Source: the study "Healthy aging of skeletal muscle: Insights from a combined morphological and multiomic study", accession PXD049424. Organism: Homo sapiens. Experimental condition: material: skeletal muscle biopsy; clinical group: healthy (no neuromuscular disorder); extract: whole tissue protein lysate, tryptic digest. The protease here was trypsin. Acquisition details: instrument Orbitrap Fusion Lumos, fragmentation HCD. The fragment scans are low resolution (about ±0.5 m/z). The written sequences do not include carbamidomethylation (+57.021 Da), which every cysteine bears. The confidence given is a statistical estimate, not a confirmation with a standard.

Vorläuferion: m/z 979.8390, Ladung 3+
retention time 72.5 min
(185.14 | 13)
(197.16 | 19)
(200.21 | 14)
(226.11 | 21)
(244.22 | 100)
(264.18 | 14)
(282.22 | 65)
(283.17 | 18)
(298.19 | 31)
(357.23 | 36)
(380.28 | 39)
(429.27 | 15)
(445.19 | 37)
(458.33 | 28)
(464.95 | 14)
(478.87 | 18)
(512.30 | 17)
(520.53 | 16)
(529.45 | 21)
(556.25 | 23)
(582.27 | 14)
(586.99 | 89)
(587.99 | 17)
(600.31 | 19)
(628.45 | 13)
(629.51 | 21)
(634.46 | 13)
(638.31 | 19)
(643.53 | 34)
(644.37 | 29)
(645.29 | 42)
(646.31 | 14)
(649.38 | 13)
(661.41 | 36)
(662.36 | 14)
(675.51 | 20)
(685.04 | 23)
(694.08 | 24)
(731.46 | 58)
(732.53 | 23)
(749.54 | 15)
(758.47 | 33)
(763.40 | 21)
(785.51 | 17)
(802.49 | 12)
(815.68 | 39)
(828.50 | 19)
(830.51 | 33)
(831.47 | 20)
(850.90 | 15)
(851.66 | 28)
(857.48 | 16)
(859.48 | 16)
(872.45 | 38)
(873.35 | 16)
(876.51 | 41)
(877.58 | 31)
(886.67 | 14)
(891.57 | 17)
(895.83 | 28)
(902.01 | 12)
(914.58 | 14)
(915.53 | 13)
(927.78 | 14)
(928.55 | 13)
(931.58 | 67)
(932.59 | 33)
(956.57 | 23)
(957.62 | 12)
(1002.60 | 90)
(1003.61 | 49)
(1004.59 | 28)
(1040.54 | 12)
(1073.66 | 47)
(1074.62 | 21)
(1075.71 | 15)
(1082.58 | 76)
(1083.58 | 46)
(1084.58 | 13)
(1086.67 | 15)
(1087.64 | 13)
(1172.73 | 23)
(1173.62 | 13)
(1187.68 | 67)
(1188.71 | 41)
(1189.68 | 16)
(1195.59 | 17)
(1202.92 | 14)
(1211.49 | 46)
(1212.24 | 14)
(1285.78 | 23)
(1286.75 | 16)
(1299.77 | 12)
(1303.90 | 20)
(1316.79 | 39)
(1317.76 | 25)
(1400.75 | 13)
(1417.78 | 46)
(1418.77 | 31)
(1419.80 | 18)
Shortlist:
* FSPPSPPGKPVVTDITEN[+0.9840]AATVSWTLPK (50%)
* FSPPSPPGKPVVTDITENAATVSWTLPK as its M+1 isotope (20%)
The extra dalton could be deamidation or an isotope peak.
Explained peaks (best match): 244.22 -> y2; 357.23 -> y3; 429.27 -> b4; 458.33 -> y4; 731.46 -> y6; 732.53 -> y6 isotope; 830.51 -> y7; 831.47 -> y7 isotope; 914.58 -> y8-NH3; 931.58 -> y8; 932.59 -> y8 isotope; 1002.60 -> y9; 1003.61 -> y9 isotope; 1073.66 -> y10; 1172.73 -> b12-H2O; 1173.62 -> b12-H2O isotope; 1188.71 -> y11; 1189.68 -> y11 isotope; 1211.49 -> y23^2+; 1303.90 -> y25^2+; 1317.76 -> y12; 1400.75 -> y13-H2O; 1418.77 -> y13; 1419.80 -> y13 isotope